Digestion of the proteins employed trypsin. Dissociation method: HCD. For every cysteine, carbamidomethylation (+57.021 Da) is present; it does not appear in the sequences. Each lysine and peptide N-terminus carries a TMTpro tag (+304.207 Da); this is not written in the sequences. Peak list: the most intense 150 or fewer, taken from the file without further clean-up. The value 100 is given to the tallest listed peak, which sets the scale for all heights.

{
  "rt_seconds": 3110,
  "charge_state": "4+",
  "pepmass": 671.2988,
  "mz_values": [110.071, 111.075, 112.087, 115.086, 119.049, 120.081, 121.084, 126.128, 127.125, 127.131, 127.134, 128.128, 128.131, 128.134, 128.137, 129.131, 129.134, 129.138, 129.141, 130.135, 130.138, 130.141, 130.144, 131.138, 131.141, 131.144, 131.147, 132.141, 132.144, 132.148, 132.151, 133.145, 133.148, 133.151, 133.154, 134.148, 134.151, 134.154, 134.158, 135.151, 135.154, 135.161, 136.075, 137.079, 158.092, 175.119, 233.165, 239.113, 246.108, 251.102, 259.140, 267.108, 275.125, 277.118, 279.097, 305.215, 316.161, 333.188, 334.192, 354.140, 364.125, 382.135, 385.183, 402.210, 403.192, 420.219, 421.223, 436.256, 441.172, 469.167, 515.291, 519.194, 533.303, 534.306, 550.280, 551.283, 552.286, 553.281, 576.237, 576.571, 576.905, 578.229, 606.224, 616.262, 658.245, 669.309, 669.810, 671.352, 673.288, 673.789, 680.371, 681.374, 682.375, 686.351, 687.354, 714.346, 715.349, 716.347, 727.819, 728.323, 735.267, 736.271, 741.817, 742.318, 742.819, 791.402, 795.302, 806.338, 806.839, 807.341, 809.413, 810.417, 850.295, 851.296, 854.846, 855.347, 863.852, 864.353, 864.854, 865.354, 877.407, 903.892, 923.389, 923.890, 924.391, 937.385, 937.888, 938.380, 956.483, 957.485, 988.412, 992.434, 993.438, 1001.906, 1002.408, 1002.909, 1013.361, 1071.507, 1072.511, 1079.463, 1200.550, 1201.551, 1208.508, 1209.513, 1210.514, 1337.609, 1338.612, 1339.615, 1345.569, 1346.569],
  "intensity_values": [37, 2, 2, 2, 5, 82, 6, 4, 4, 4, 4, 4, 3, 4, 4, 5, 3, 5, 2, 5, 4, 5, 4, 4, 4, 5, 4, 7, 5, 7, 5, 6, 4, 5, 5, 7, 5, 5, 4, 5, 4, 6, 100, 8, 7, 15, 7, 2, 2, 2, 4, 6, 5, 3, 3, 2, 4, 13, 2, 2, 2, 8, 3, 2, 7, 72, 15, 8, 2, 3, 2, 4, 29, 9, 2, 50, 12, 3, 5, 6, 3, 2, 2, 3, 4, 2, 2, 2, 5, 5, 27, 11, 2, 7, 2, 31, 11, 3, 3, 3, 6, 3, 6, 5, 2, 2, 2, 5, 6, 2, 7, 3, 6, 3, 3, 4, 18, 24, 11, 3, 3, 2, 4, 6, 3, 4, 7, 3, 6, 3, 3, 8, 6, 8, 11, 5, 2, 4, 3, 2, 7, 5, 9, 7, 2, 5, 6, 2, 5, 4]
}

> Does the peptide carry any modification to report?
No, nothing to report.

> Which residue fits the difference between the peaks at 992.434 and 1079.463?
Measured gap 87.029 versus residue mass 87.032: a match to serine (S).

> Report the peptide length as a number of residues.
19 residues in total.

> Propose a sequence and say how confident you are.
  MDYYDSEHHEDFEFISGTR [confident]

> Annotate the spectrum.
136.075 is Y immonium, 120.081 is F immonium, 420.219 is y4, 551.283 is b2, 110.071 is H immonium, 714.346 is b3, 533.303 is y5, 680.371 is y6, 864.353 is b11(2+)+i, 863.852 is b11(2+), 175.119 is y1, 421.223 is y4+i, 333.188 is y3, 552.286 is b2+i, 1002.408 is b13(2+)+i, 864.854 is b11(2+)+2i, 681.374 is y6+i, 715.349 is b3+i, 534.306 is y5+i, 1208.508 is b7, 137.079 is Y immonium+i, 382.135 is int HED, 436.256 is b1, 1001.906 is b13(2+), 992.434 is b5, 132.148 is tag reporter, 403.192 is y4-NH3, 134.148 is tag reporter, 686.351 is a3, 132.141 is tag reporter, 1209.513 is b7+i, 1200.550 is y10, 158.092 is y1-NH3, 937.888 is b12(2+)+i, 809.413 is y7, 121.084 is F immonium+i, 1338.612 is y11+i, 806.839 is b10(2+)+i, 576.571 is b11(3+)+i, 741.817 is b9(2+), 956.483 is y8, 267.108 is int EH, 133.145 is tag reporter, 993.438 is b5+i, 135.161 is tag reporter, 1002.909 is b13(2+)+2i, 134.154 is tag reporter, 806.338 is b10(2+), 1345.569 is b8, 1201.551 is y10+i, 1337.609 is y11, 673.288 is b8(2+), 576.237 is b11(3+), 133.151 is tag reporter, 133.154 is tag reporter, 130.141 is tag reporter, 131.144 is tag reporter, 129.131 is tag reporter, 132.151 is tag reporter, 673.789 is b8(2+)+i, 742.318 is b9(2+)+i, 134.151 is tag reporter, 132.144 is tag reporter, 275.125 is int HH, 130.135 is tag reporter, 135.151 is tag reporter, 129.138 is tag reporter, 126.128 is tag reporter, 128.128 is tag reporter, 134.158 is tag reporter, 1071.507 is y9, 1346.569 is b8+i, 127.131 is tag reporter, 937.385 is b12(2+), 130.144 is tag reporter, 130.138 is tag reporter, 128.134 is tag reporter, 316.161 is y3-NH3, 259.140 is y2-NH3, 133.148 is tag reporter, 127.125 is tag reporter, 855.347 is b11-H2O(2+)+i, 131.138 is tag reporter, 127.134 is tag reporter, 131.141 is tag reporter, 135.154 is tag reporter, 128.137 is tag reporter, 519.194 is int HHED, 131.147 is tag reporter, 957.485 is y8+i, 129.134 is tag reporter, 1072.511 is y9+i, 128.131 is tag reporter, 877.407 is b4, 469.167 is int DSEH, 576.905 is b11(3+)+2i, 716.347 is b3+2i, 810.417 is y7+i, 279.097 is int DY, 854.846 is b11-H2O(2+), 277.118 is int FE, 865.354 is b11(2+)+3i, 129.141 is tag reporter, 111.075 is H immonium+i, 669.810 is y11(2+)+i, 1210.514 is b7+2i, 669.309 is y11(2+), 687.354 is a3+i, 305.215 is whole tag, 791.402 is y7-H2O, 742.819 is b9(2+)+2i, 364.125 is int HED-H2O, 251.102 is int DY-CO, 354.140 is int SEH, 246.108 is int SGT, 402.210 is y4-H2O, 334.192 is y3+i, 515.291 is y5-H2O, 682.375 is y6+2i, 807.341 is b10(2+)+2i, 112.087 is R-NH3 immonium, 1079.463 is b6, 239.113 is int EH-CO, 1339.615 is y11+2i

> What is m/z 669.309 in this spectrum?
m/z 669.309: y11(2+), the last 11 residues (HEDFEFISGTR), charge 2+.

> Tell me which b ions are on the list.
b1, b2, b3, b4, b5, b6, b7, b8, b9, b10, b11, b12 and b13.